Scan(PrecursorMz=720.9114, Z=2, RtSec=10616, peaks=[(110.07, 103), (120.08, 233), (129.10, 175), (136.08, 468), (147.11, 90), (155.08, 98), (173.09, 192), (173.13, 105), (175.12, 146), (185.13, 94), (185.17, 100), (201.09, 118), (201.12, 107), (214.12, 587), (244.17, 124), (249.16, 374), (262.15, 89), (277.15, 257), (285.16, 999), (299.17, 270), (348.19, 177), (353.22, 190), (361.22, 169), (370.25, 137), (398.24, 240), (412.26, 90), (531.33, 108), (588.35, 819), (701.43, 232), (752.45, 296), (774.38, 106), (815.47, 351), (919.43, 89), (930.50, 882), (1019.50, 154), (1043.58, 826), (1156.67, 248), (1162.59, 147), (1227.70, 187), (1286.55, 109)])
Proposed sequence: VNALLDNIGGIVSR, very strong
Modified residues: none | Chemical formula: C62H109N19O20 | Mass error: -1.0 ppm | Bond coverage: 11 of 13 | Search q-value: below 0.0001 | Measured neutral mass: 1439.808 Da | Order not fixed by the main ion series: V1-N2, G10-I11
Assigned peaks:
285.16,b3
930.50,y9
1043.58,y10
588.35,y6
214.12,b2
815.47,y8
299.17,int. NAL
1156.67,y11
398.24,b4
701.43,y7
1227.70,y12
361.22,y3
175.12,y1
370.25,a4
531.33,y5
185.13,int. AL
412.26,int. NALL
262.15,y2

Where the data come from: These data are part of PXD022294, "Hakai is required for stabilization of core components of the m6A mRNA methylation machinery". The sample was obtained from Drosophila melanogaster. Experimental condition: strain: S2R+; material: cells; genotype: control knockdown (lacZ dsRNA). Protease used: trypsin. Measured on Q Exactive Plus (HCD).